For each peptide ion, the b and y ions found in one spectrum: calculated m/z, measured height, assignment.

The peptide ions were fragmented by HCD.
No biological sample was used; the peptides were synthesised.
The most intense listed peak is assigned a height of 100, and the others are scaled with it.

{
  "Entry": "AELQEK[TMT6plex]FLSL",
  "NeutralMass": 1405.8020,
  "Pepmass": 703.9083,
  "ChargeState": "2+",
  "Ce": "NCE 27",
  "peakList": [[132.102, 4, "y1"], [201.087, 38, "b2"], [219.134, 31, "y2"], [314.171, 21, "b3"], [332.218, 10, "y3"], [464.769, 45, "b6++"], [479.286, 10, "y4"], [538.303, 100, "b7++"], [547.326, 12, "y7++"], [571.272, 10, "b5"], [594.845, 76, "b8++"], [603.868, 17, "y8++"], [638.361, 34, "b9++"], [668.390, 2, "y9++"], [836.544, 27, "y5"], [928.530, 35, "b6"], [965.587, 36, "y6"], [1075.599, 22, "b7"], [1093.646, 19, "y7"], [1188.683, 12, "b8"], [1206.729, 9, "y8"]]
}

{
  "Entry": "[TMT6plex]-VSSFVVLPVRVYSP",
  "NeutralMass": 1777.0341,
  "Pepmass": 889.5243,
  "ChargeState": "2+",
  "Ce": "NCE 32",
  "peakList": [[116.071, 10, "y1"], [203.103, 15, "y2"], [329.239, 69, "b1"], [416.271, 31, "b2"], [503.303, 26, "b3"], [621.336, 6, "y5"], [638.377, 5, "y11++"], [650.371, 36, "b4"], [657.411, 39, "b10++"], [706.945, 16, "b11++"], [749.440, 43, "b5"], [788.477, 42, "b12++"], [817.457, 58, "y7"], [831.993, 100, "b13++"], [848.508, 66, "b6"], [930.541, 28, "y8"], [961.592, 83, "b7"], [1029.609, 29, "y9"], [1128.678, 24, "y10"], [1275.746, 7, "y11"], [1449.810, 28, "y13"]]
}

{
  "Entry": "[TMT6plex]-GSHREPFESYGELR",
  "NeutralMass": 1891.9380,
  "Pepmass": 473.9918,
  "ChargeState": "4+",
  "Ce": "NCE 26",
  "peakList": [[288.203, 1, "y2"], [390.535, 1, "b8+++"], [419.546, 1, "b9+++"], [474.267, 100, "y4"], [520.777, 2, "b7++"], [585.299, 3, "b8++"], [628.815, 4, "b9++"], [637.330, 1, "y5"], [724.362, 1, "y6"]]
}

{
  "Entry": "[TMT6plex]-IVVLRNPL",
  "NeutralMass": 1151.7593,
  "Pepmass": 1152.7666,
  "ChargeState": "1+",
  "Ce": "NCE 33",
  "peakList": [[343.198, 5, "y3"], [343.254, 38, "b1"], [442.323, 68, "b2"], [499.299, 15, "y4"], [541.391, 100, "b3"], [612.383, 15, "y5"], [654.475, 67, "b4"], [711.451, 10, "y6"], [810.576, 99, "b5"], [924.619, 85, "b6"], [1021.672, 7, "b7"]]
}

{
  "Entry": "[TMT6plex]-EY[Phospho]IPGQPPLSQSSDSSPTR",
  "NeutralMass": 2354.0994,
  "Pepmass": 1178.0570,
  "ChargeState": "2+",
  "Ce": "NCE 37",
  "peakList": [[175.119, 10, "y1"], [359.213, 49, "b1"], [373.219, 15, "y3"], [460.251, 10, "y4"], [547.283, 82, "y5"], [602.242, 100, "b2"], [631.305, 2, "y12++"], [662.310, 5, "y6"], [679.831, 11, "y13++"], [715.327, 89, "b3"], [749.342, 5, "y7"], [812.379, 16, "b4"], [820.897, 2, "y16++"], [836.374, 9, "y8"], [869.401, 15, "b5"], [964.433, 5, "y9"], [997.459, 60, "b6"], [1051.465, 13, "y10"], [1094.512, 4, "b7"], [1164.549, 3, "y11"], [1261.602, 14, "y12"], [1304.649, 2, "b9"], [1358.655, 86, "y13"], [1486.713, 2, "y14"], [1543.735, 6, "y15"], [1640.787, 60, "y16"], [1753.871, 4, "y17"], [1808.831, 1, "b14"]]
}

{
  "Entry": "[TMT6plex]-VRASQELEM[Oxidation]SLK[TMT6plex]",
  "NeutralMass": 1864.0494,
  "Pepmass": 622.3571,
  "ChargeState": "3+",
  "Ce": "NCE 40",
  "peakList": [[243.174, 9, "b2++"], [245.184, 1, "y2++"], [278.692, 2, "b3++"], [322.208, 6, "b4++"], [329.239, 5, "b1"], [376.276, 78, "y1"], [386.237, 13, "b5++"], [450.759, 100, "b6++"], [489.360, 46, "y2"], [507.301, 39, "b7++"], [556.377, 1, "b3"], [571.822, 62, "b8++"], [576.392, 58, "y3"], [643.409, 6, "b4"], [645.340, 5, "b9++"], [688.856, 2, "b10++"], [723.427, 5, "y4"], [771.467, 11, "b5"], [852.470, 2, "y5"], [900.510, 36, "b6"], [1013.594, 10, "b7"], [1142.637, 16, "b8"]]
}

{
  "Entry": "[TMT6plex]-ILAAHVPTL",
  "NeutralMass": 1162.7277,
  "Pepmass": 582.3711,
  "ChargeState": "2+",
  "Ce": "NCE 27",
  "peakList": [[233.150, 5, "y2"], [330.202, 100, "y3"], [343.254, 1, "b1"], [368.239, 42, "b5++"], [417.774, 31, "b6++"], [429.271, 6, "y4"], [456.338, 1, "b2"], [466.300, 3, "b7++"], [516.824, 7, "b8++"], [527.375, 2, "b3"], [598.413, 11, "b4"], [735.471, 26, "b5"], [834.540, 64, "b6"]]
}

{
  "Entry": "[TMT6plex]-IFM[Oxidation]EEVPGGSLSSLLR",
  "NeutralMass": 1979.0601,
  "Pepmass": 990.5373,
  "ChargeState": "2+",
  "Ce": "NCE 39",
  "peakList": [[175.119, 44, "y1"], [288.203, 6, "y2"], [343.254, 100, "b1"], [401.287, 5, "y3"], [488.319, 9, "y4"], [490.323, 44, "b2"], [493.785, 1, "y10++"], [575.351, 5, "y5"], [637.358, 6, "b3"], [688.435, 5, "y6"], [766.401, 6, "b4"], [775.467, 4, "y7"], [889.510, 8, "y9"], [895.443, 20, "b5"], [986.563, 97, "y10"], [994.512, 23, "b6"], [1085.631, 27, "y11"], [1214.674, 15, "y12"], [1343.717, 14, "y13"]]
}

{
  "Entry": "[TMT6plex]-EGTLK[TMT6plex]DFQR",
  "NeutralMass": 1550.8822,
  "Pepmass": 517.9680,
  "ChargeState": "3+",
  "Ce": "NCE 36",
  "peakList": [[175.119, 9, "y1"], [359.213, 2, "b1"], [450.246, 16, "y3"], [494.316, 5, "b5++"], [517.282, 4, "b3"], [518.311, 100, "y6++"], [551.829, 34, "b6++"], [565.273, 1, "y4"], [597.346, 5, "y8++"], [625.363, 7, "b7++"], [689.393, 8, "b8++"]]
}

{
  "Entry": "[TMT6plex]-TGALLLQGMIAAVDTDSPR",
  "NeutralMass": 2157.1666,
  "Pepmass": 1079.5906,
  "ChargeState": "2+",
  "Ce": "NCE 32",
  "peakList": [[175.119, 9, "y1"], [272.172, 14, "y2"], [331.218, 15, "b1"], [359.204, 100, "y3"], [388.239, 10, "b2"], [459.276, 39, "b3"], [474.231, 5, "y4"], [572.361, 62, "b4"], [575.278, 77, "y5"], [685.445, 69, "b5"], [690.305, 14, "y6"], [789.374, 6, "y7"], [798.529, 51, "b6"], [860.411, 11, "y8"], [926.587, 34, "b7"], [931.448, 20, "y9"], [983.609, 10, "b8"], [1044.532, 12, "y10"], [1114.649, 12, "b9"], [1175.573, 6, "y11"], [1227.733, 18, "b10"], [1232.594, 30, "y12"], [1298.770, 11, "b11"], [1360.653, 21, "y13"], [1369.807, 8, "b12"], [1468.876, 4, "b13"], [1473.737, 24, "y14"], [1583.903, 7, "b14"], [1586.821, 7, "y15"], [1699.905, 3, "y16"], [1827.963, 4, "y18"]]
}

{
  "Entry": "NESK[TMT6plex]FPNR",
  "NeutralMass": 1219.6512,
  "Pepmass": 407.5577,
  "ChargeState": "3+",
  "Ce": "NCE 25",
  "peakList": [[175.119, 15, "y1"], [193.611, 8, "y3++"], [244.093, 12, "b2"], [267.145, 1, "y4++"], [289.162, 3, "y2"], [331.125, 1, "b3"], [344.695, 4, "b4++"], [386.215, 66, "y3"], [445.774, 21, "y5++"], [489.290, 100, "y6++"], [533.283, 25, "y4"], [553.811, 18, "y7++"]]
}

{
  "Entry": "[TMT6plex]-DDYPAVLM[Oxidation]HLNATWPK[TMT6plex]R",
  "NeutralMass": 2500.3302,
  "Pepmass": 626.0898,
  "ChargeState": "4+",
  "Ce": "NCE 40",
  "peakList": [[175.119, 37, "y1"], [306.190, 1, "y5+++"], [315.218, 5, "y3++"], [345.197, 7, "b1"], [408.258, 3, "y4++"], [451.265, 11, "y9+++"], [458.782, 2, "y5++"], [460.224, 63, "b2"], [494.301, 6, "y6++"], [551.322, 27, "y7++"], [607.864, 43, "y8++"], [623.287, 100, "b3"], [627.024, 7, "y14+++"], [629.430, 11, "y3"], [676.393, 37, "y9++"], [681.378, 3, "y15+++"], [720.340, 17, "b4"], [749.911, 3, "y10++"], [791.377, 91, "b5"], [793.398, 8, "b12++"], [806.453, 3, "y11++"], [815.509, 9, "y4"], [890.446, 40, "b6"], [916.557, 7, "y5"], [987.594, 7, "y6"], [1003.530, 10, "b7"], [1101.637, 19, "y7"], [1214.721, 12, "y8"]]
}

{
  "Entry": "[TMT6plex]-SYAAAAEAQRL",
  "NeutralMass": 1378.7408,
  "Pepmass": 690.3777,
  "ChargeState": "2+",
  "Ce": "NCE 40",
  "peakList": [[132.102, 8, "y1"], [288.203, 15, "y2"], [317.202, 62, "b1"], [416.262, 10, "y3"], [480.266, 57, "b2"], [487.299, 57, "y4"], [551.303, 56, "b3"], [616.341, 10, "y5"], [622.340, 80, "b4"], [624.830, 17, "b10++"], [687.378, 9, "y6"], [693.377, 100, "b5"], [758.416, 16, "y7"], [764.414, 64, "b6"], [829.453, 27, "y8"], [893.457, 69, "b7"], [900.490, 27, "y9"], [964.494, 19, "b8"], [1063.553, 11, "y10"], [1092.552, 12, "b9"]]
}